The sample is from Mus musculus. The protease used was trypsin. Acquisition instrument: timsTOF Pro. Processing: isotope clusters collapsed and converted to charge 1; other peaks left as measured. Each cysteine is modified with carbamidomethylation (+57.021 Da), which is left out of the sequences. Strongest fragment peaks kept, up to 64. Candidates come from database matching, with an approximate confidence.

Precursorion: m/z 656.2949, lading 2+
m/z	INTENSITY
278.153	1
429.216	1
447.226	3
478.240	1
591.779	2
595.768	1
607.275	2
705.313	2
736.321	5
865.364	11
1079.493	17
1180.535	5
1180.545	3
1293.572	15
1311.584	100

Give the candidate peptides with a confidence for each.
MTK[hydroxyisobutyryl]EEEEAMK (prob. 0.90)

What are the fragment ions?
y2 at 278.153 | b3-H2O at 429.216 | b3 at 447.226 | y4 at 478.240 | y5 at 607.275 | b5 at 705.313 | y6 at 736.321 | y7 at 865.364 | y8 at 1079.493 | y9 at 1180.545 | precursor at 1311.584

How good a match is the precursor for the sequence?
Expected m/z 656.2940; deviation +1.4 ppm.

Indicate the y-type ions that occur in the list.
y2, y4, y5, y6, y7, y8 and y9.